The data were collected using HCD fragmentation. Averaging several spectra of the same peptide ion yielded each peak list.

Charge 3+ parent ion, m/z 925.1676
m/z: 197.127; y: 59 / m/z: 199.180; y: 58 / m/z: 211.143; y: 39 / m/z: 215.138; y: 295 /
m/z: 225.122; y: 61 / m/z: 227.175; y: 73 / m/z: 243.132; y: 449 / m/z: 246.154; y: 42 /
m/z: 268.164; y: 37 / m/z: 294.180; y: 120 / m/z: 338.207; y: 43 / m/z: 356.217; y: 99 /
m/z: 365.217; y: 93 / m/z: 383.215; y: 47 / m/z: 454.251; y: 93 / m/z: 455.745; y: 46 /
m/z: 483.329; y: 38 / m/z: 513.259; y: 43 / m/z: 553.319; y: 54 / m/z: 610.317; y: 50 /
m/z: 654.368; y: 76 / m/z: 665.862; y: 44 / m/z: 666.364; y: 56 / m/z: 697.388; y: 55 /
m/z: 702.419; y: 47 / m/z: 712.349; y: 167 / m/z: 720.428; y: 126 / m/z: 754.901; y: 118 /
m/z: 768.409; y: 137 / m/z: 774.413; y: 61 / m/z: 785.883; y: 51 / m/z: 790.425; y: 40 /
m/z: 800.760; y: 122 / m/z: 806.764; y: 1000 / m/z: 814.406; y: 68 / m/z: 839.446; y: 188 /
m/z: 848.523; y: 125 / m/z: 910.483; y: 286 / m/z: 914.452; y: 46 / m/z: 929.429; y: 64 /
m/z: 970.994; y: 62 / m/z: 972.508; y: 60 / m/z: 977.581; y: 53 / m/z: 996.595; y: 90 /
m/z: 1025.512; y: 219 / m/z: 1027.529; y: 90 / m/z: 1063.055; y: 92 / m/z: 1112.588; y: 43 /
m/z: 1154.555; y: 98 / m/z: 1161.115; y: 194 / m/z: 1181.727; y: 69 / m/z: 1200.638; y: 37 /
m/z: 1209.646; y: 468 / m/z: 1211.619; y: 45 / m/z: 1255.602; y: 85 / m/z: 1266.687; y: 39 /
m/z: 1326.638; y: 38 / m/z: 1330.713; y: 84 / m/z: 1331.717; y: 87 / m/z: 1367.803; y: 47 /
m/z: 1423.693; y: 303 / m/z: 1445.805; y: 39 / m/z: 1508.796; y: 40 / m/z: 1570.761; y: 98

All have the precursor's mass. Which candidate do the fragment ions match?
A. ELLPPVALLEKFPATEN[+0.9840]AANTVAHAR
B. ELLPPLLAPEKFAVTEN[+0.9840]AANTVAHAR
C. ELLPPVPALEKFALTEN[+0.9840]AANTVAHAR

A, that is, ELLPPVALLEKFPATEN[+0.9840]AANTVAHAR.

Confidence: secure, 99%
Identified fragments: 246.154 y2, 383.215 y3, 454.251 y4, 553.319 y5, 654.368 y6, 768.409 y7, 839.446 y8, 910.483 y9, 455.745 y9^2, 1025.512 y10, 513.259 y10^2, 1154.555 y11, 1255.602 y12, 1326.638 y13, 1423.693 y14, 712.349 y14^2, 1570.761 y15, 785.883 y15^2, 914.452 y17^2, 970.994 y18^2, 1027.529 y19^2, 1063.055 y20^2, 1112.588 y21^2, 1161.115 y22^2, 1209.646 y23^2, 806.764 y23^3, 243.132 b2, 356.217 b3, 720.428 b7, 1200.638 y23-H2O^2, 225.122 b2-H2O, 338.207 b3-H2O, 702.419 b7-H2O, 215.138 a2, 197.127 int(PV), 199.180 int(LL-CO), 211.143 int(LP), 227.175 int(LL), 268.164 int(PVA), 294.180 int(PPV), 365.217 int(PPVA)